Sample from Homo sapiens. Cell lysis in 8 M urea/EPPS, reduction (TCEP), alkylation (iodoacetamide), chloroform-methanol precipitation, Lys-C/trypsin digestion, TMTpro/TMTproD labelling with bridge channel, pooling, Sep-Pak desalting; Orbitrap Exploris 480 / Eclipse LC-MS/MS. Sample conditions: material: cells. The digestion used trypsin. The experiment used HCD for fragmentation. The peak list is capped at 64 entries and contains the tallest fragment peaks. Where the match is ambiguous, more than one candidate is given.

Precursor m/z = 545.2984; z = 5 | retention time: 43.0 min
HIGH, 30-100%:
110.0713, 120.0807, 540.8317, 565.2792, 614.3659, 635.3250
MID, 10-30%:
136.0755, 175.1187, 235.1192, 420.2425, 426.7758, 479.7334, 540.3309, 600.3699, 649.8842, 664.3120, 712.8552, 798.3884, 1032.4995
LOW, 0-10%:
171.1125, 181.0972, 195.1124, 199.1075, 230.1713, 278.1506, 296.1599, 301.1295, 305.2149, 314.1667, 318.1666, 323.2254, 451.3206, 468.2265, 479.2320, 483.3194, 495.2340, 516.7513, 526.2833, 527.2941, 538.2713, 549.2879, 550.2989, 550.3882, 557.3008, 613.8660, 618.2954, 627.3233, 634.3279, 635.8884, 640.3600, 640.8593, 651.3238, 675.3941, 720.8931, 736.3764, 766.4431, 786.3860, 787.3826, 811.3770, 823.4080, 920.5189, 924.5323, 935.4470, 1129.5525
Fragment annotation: [(175.12, "y(1) +R"), (538.27, "y(4) +PHE"), (635.33, "y(5) +P"), (318.17, "y(5)++"), (798.39, "y(6) +Y"), (935.45, "y(7) +H"), (468.23, "y(7)++"), (1032.50, "y(8) +P"), (516.75, "y(8)++"), (1129.55, "y(9) +P"), (565.28, "y(9)++"), (712.86, "y(12)++ +PPT"), (420.24, "b(1) +[+304.2071]-D"), (426.78, "b(2)++ +K[+304.2071]"), (483.32, "b(3)++ +L"), (540.83, "b(4)++ +D"), (614.37, "b(5)++ +F"), (649.88, "b(6)++ +A"), (618.30, "y(5)-NH3"), (171.11, "internal PT-CO"), (181.10, "internal PT-H2O"), (195.11, "internal PP"), (199.11, "internal PT"), (235.12, "internal PH"), (278.15, "internal PPT-H2O"), (296.16, "internal PPT"), (301.13, "internal HY"), (495.23, "internal PPHY"), (627.32, "internal PPTPPH"), (110.07, "imm. H"), (120.08, "imm. F"), (136.08, "imm. Y"), (305.21, "cleaved tag")]
Hits:
  [+304.2071]-DK[+304.2071]LDFAPPTPPHYPPHER (very high, 99%)
PTMs: a TMTpro tag on the N-terminus and a TMTpro tag on K2; Theoretical neutral mass: 2721.4524 Da; From protein: Dynein axonemal assembly factor 5 (DNAAF5, Q86Y56); Position in protein: 326-343; Species: Homo sapiens